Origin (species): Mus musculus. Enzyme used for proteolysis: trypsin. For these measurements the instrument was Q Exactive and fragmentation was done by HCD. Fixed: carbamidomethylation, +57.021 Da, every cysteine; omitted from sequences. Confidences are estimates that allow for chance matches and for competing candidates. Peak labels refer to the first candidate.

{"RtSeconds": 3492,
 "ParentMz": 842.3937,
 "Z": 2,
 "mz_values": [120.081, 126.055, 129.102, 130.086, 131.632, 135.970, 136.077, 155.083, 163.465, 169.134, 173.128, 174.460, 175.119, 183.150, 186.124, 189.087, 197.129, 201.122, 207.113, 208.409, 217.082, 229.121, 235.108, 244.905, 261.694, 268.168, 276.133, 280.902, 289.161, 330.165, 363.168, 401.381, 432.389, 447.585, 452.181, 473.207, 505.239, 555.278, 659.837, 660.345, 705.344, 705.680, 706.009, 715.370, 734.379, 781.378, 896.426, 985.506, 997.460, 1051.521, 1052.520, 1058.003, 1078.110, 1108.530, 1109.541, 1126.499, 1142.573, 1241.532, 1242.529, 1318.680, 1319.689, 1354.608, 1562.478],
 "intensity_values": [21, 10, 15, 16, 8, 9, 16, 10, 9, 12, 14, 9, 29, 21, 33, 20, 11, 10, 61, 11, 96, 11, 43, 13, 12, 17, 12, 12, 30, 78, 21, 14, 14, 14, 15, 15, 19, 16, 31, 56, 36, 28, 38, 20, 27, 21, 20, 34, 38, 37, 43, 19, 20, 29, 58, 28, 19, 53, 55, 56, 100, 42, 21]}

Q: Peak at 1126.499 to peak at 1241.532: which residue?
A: Gap 115.033: aspartate (D), residue mass 115.027.

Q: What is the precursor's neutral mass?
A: 1682.773 Da, which is the difference m/z − 1.00728 multiplied by 2.

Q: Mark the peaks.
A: {"175.119": "y1", "289.161": "y2", "505.239": "y4", "781.378": "y6", "896.426": "y7", "997.460": "y8", "1126.499": "y9", "1241.532": "y10", "1354.608": "y11", "217.082": "b2", "330.165": "b3", "189.087": "a2", "136.077": "immonium Y", "1242.529": "y10 isotope"}

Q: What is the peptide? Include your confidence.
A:
  SEILDETDLYTDNR 99%
Probably co-isolated: SFQPLGPGYGISQSSR [z=2] - b2 235.108, b3 363.168, y7 734.379, y10 1051.521, y13 1318.680